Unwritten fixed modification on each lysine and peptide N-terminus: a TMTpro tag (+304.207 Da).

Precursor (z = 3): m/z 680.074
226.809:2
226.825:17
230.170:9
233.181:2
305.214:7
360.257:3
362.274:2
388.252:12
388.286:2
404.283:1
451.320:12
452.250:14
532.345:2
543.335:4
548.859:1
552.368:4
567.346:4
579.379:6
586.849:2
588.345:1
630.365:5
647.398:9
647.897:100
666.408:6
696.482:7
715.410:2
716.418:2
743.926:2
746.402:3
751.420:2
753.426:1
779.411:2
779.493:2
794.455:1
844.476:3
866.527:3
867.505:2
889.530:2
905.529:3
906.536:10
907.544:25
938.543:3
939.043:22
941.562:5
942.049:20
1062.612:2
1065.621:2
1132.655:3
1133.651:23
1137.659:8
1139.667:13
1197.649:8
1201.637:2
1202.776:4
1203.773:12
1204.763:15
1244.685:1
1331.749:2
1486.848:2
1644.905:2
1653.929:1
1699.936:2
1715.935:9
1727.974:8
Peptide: GKYQSSLNTK
Probability correct: 0.90
Runners-up: none
Mods: only the fixed ones; Molecular formula: C72[13C]21H155N17[15N]6O26; Calculated mass: 2037.2040 Da; Matched intensity: 11%; Backbone bonds with an ion: 7 of 9; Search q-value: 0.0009; Protein: Uncharacterized protein (B9G79_16225, A0A1Z3NC10); Protein positions: 54-63; Organism: Bdellovibrio bacteriovorus; Observed mass: 2037.200 Da
Peak assignments: 305.21 -> whole tag; 451.32 -> y1; 543.34 -> b4^2; 552.37 -> y2; 586.85 -> b5^2; 630.37 -> b6^2; 666.41 -> y3; 743.93 -> b8^2; 779.49 -> y4; 794.46 -> b9^2; 866.53 -> y5; 1244.69 -> y8; 1486.85 -> b8

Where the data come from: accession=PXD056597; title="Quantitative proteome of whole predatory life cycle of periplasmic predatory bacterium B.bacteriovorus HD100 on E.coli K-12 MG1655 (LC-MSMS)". The specimen is from Bdellovibrio bacteriovorus HD100. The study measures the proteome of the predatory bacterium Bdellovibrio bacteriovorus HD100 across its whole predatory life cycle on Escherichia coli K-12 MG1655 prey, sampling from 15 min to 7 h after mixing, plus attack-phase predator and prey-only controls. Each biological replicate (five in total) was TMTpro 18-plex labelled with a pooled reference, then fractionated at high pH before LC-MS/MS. Sample details: strain: HD100 and K-12 MG1655; material: cell pellet; genotype: wild type; medium: Ca/HEPES buffer. The proteins were cleaved with trypsin. The instrument was Orbitrap Fusion Lumos.